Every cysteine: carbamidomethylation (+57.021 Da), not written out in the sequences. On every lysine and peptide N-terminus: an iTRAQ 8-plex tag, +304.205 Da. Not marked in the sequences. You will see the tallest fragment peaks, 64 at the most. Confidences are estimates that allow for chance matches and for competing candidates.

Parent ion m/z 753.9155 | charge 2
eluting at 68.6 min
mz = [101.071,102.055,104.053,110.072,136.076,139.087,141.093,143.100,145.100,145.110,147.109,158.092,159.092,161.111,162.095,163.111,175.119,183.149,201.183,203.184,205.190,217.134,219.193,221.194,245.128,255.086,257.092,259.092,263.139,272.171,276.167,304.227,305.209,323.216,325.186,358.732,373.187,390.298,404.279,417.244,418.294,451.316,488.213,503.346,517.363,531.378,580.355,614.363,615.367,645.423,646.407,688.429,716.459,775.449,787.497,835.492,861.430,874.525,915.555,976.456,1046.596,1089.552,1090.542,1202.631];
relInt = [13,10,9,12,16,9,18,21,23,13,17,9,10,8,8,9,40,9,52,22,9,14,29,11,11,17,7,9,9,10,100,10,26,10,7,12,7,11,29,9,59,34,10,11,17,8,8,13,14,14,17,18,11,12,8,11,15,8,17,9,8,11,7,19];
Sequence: LIDEVIEDTR
Estimated probability: 0.99
Other possibilities: none
Elemental formula: C58[13C]7H111N16[15N]O23
Cleavages seen: 7 of 9
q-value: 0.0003
From protein: Myoferlin (MYOF, Q9NZM1)
Location: 694-703
Protein's organism: Homo sapiens
Stretches of unproven order: I6-D8
What each peak is: 175.119 [y1], 276.167 [y2], 861.430 [y7], 976.456 [y8], 1089.552 [y9], 418.294 [b1], 531.378 [b2], 646.407 [b3], 775.449 [b4], 874.525 [b5], 158.092 [y1-NH3], 373.187 [y3-H2O], 390.298 [a1], 102.055 [imm(E)]

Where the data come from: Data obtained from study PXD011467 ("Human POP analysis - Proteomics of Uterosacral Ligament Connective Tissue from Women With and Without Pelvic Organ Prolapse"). The sample under study is from Homo sapiens. Conditions of this sample: material: uterosacral ligament connective tissue. Protease for the digest: trypsin. Instrument: Q Exactive.